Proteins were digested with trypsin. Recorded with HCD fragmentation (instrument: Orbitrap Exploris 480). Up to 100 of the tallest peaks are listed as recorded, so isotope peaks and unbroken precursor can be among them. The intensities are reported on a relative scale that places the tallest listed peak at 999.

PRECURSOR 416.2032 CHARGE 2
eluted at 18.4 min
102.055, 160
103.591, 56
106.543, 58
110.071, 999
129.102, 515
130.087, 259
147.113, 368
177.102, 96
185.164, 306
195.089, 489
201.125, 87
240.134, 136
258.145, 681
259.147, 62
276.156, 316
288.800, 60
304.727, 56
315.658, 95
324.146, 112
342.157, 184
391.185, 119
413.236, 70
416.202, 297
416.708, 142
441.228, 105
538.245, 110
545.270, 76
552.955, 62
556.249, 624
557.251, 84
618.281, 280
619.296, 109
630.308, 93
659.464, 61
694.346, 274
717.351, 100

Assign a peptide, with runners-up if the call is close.
HGFVDEK (secure, 99%)

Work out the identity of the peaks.
imm H 110.071
y2-18 258.145
b5 556.249
y1-18 129.102
b2 195.089
y1 147.113
y2 276.156
prec^2+ 416.202
y6 694.346
y1-17 130.087
b3 342.157
imm E 102.055
y3 391.185
b3-18 324.146
b5-18 538.245
b4 441.228
b5 iso1 557.251
y2-18 iso1 259.147

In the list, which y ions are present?
y1, y2, y3 and y6.

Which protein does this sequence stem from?
Uncharacterized protein (RvY_10590, A0A1D1VD92, Ramazzottius varieornatus), residues 186 to 192.

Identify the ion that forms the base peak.
The m/z 110.071 peak is imm H, meaning the immonium ion of histidine.